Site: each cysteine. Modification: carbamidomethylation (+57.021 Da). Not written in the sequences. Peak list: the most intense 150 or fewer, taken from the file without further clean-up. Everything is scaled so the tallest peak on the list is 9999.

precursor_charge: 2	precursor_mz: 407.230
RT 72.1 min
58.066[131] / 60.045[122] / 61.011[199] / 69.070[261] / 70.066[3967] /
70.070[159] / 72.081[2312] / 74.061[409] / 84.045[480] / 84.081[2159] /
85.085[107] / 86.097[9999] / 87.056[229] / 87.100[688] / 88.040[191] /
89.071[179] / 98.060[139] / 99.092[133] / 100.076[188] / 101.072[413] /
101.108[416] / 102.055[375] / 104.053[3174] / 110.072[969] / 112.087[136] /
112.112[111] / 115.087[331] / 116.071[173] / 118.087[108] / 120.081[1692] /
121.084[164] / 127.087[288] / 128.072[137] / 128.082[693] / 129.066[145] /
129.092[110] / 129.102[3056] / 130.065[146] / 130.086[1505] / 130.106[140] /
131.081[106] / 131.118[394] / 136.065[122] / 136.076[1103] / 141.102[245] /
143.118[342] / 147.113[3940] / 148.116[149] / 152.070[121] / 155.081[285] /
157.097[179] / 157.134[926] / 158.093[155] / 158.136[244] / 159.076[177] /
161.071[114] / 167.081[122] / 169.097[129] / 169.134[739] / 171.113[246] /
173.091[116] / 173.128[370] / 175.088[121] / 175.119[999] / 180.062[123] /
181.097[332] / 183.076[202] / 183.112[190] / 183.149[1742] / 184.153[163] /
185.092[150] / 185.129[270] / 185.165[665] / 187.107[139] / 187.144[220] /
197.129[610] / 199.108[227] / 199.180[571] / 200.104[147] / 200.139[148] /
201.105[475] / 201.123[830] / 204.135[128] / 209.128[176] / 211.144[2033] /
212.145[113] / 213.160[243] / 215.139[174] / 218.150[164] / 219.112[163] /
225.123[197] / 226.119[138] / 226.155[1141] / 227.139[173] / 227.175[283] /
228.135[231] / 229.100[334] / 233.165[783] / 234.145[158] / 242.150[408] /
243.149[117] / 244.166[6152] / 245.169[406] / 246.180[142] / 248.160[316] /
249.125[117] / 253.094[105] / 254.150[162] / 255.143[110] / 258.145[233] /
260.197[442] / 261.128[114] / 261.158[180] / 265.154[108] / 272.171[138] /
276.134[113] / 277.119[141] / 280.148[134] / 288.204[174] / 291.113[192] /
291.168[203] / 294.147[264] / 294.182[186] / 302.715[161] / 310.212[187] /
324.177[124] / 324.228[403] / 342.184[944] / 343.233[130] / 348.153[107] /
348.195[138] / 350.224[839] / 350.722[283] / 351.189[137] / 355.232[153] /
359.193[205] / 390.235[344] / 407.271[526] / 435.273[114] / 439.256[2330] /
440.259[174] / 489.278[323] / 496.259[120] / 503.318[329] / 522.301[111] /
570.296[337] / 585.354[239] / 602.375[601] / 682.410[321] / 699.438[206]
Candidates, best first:
- MPLIDPK (98%)
PTMs: none; Chemical formula: C37H64N8O10S; Share of listed intensity explained: 58%; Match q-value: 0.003; Protein: Acyl-CoA synthetase 7 (acs-7, Q17577); Position in protein: 171-177; Species: Caenorhabditis elegans; Measured neutral mass: 812.445 Da; Order not fixed by the main ion series: none
Interpreted peaks: 70.066 = immonium P; 84.081 = immonium K-NH3; 85.085 = immonium K-NH3 isotope; 86.097 = immonium L/I; 87.100 = immonium L/I isotope; 88.040 = immonium D; 101.108 = immonium K; 104.053 = immonium M; 129.102 = y1-H2O; 130.086 = y1-NH3; 130.106 = y1-H2O isotope; 147.113 = y1; 148.116 = y1 isotope; 183.149 = PL-CO internal; 184.153 = PL-CO internal isotope; 199.180 = LI-CO internal; 201.105 = a2; 211.144 = PL internal; 226.155 = y2-H2O; 227.139 = y2-NH3; 227.175 = LI internal; 229.100 = b2; 244.166 = y2; 245.169 = y2 isotope; 324.177 = b3-H2O; 324.228 = PLI internal; 342.184 = b3; 359.193 = y3; 439.256 = PLID internal; 440.259 = PLID internal isotope; 570.296 = b5; 585.354 = y5; 682.410 = y6

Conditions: Species listed for the study: Caenorhabditis elegans and Homo sapiens. Proteins were digested with trypsin. How were the spectra acquired? On Q Exactive HF, using HCD.